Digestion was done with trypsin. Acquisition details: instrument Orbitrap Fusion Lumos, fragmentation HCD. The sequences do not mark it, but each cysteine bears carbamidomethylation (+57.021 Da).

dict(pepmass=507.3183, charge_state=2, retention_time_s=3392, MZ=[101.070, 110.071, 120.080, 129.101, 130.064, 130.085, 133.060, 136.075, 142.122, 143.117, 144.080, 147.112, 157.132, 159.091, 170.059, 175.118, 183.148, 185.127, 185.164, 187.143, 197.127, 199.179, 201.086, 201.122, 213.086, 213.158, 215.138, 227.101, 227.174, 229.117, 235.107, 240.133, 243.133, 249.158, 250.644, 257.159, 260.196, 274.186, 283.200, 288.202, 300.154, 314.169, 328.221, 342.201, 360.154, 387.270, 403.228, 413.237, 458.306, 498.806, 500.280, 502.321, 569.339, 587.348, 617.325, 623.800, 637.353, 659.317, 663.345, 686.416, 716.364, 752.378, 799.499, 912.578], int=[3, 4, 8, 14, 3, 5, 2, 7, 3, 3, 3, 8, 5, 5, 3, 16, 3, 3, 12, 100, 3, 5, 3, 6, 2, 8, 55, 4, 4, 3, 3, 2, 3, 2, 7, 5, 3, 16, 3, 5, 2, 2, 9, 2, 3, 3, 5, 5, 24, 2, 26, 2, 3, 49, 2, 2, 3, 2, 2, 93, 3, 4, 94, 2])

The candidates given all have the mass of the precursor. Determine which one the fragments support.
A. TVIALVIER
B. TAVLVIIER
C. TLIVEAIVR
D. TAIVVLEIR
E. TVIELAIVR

C; TLIVEAIVR.

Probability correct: 0.99
Explained peaks:
AI-CO internal: 157.132
y1+: 175.118
AI internal: 185.127
IV-CO internal: 185.164
a2+: 187.143
b2-H2O+: 197.127
LI-CO internal: 199.179
EA internal: 201.086
VE-CO internal: 201.122
IV internal: 213.158
b2+: 215.138
LI internal: 227.174
VE internal: 229.117
y2-NH3+: 257.159
y2+: 274.186
VEA internal: 300.154
EAI internal: 314.169
b3+: 328.221
IVE internal: 342.201
y3+: 387.270
IVEA internal: 413.237
y4+: 458.306
parent-NH3++: 498.806
y5-H2O+: 569.339
y5+: 587.348
y6+: 686.416
y7+: 799.499
y8+: 912.578